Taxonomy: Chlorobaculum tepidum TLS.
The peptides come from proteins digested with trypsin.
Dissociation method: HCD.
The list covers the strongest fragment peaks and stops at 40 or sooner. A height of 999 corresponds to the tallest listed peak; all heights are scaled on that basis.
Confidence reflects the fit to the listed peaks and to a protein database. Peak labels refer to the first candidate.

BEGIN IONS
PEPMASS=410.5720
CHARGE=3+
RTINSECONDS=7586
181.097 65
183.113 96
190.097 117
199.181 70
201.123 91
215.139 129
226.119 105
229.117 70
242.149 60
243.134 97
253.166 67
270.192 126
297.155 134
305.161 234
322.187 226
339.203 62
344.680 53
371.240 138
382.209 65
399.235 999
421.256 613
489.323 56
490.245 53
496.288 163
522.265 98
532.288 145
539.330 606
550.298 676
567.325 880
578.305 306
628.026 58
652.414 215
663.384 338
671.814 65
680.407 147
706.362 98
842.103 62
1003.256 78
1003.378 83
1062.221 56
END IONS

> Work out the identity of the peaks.
201.123: internal EV-28
215.139: internal LE-28
229.117: internal EV
243.134: internal LE
253.166: b2-17
270.192: b2
305.161: y2-17
322.187: y2
371.240: a3
382.209: b3-17
399.235: b3
421.256: y3
496.288: b4
532.288: y4-18
539.330: a5
550.298: y4
567.325: b5
652.414: a6
663.384: y5
680.407: b6

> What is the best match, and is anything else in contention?
* RLEPALEVFR: 99%

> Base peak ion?
Ion: b3. m/z: 399.235. Corresponds to the first 3 residues (RLE), charge 1+.

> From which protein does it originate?
TPR domain protein (CT1629, Q8KC01), residues 139 to 148.